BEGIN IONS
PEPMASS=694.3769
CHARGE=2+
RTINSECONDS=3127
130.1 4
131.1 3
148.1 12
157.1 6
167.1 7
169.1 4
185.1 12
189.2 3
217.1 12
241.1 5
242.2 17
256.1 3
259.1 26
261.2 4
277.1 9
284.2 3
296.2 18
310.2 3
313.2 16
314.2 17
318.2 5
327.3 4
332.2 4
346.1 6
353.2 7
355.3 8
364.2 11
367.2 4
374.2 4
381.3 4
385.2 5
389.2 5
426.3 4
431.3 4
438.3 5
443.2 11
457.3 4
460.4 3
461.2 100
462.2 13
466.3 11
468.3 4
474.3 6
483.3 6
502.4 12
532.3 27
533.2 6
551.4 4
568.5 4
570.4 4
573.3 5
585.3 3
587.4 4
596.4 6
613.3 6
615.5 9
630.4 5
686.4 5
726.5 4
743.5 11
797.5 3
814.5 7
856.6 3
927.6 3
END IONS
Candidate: LQALGLFLAPSEE (prob. 0.99)
Elemental formula: C64H102N14O20
Calculated mass: 1386.7395 Da
Mass error: -0.2 ppm
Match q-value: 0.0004
Source protein: DNA-directed RNA polymerase subunit alpha (rpoA, B8I808)
Order not shown by the fragments: L1-Q2
Assignments: 130.1 y(1)-H2O; 148.1 y(1); 242.2 b(2); 259.1 y(2)-H2O; 277.1 y(2); 296.2 b(3)-NH3; 313.2 b(3); 346.1 y(3)-H2O; 364.2 y(3); 426.3 b(4); 443.2 y(4)-H2O; 461.2 y(4); 462.2 y(4)+i; 466.3 b(5)-NH3; 483.3 b(5); 532.3 y(5); 533.2 y(5)+i; 596.4 b(6); 726.5 b(7)-NH3; 743.5 b(7); 856.6 b(8); 927.6 b(9)

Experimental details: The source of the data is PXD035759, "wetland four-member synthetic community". Sample details: organism: Ruminiclostridium cellulolyticum + Desulfovibrio vulgaris + Methanospirillum hungatei + Methanosaeta concilii; strain: H10 + Hildenborough + JF-1 + GP6; material: cells (quad-culture cell pellet); medium: modified VM medium with 10 g/L cellulose. Digestion: trypsin. The mass spectrometer used was LTQ Orbitrap Elite, with HCD as the fragmentation method. Fragment masses are of low resolution, good to about 0.5 m/z.